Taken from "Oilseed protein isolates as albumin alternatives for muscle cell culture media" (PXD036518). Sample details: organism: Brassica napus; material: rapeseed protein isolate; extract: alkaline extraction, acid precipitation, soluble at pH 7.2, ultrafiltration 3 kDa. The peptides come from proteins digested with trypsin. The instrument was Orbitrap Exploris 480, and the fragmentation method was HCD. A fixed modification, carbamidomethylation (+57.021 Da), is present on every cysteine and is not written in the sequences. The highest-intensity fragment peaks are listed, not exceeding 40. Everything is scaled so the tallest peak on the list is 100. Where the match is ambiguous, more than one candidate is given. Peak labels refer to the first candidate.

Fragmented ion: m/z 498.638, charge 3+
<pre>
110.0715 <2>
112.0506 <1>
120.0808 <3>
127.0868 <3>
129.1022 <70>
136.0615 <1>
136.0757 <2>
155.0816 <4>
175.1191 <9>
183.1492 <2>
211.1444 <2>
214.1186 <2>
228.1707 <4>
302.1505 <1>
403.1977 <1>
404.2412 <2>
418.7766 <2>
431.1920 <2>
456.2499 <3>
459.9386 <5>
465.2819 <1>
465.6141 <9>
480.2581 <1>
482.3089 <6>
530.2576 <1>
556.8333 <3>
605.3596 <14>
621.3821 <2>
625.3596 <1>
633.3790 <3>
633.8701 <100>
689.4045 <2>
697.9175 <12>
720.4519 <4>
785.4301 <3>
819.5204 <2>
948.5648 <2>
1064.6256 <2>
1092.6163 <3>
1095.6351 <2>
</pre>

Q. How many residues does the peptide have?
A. The peptide is 13 residues long.

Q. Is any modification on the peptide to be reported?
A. Reportable modification: yes; deamidation on Q6.

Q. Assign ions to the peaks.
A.
175.1191  y1
482.3089  y4
418.7766  y7²⁺
556.8333  y9²⁺
605.3596  y10²⁺
633.8701  y11²⁺
697.9175  y12²⁺
465.6141  y12³⁺
228.1707  b2
465.2819  y4-NH3
621.3821  y5-NH3
720.4519  y6-NH3
819.5204  y7-NH3
948.5648  y8-NH3
1095.6351  y9-NH3
625.3596  y11-NH3²⁺
689.4045  y12-NH3²⁺
211.1444  b2-NH3
1092.6163  b10-NH3
127.0868  int(GP-CO)
155.0816  int(GP)
302.1505  int(GPF)
431.1920  int(GPFQ(+0.98))
120.0808  immonium F

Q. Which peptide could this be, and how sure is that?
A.
1. VKGPFQ(+0.98)VVRPPLR | secure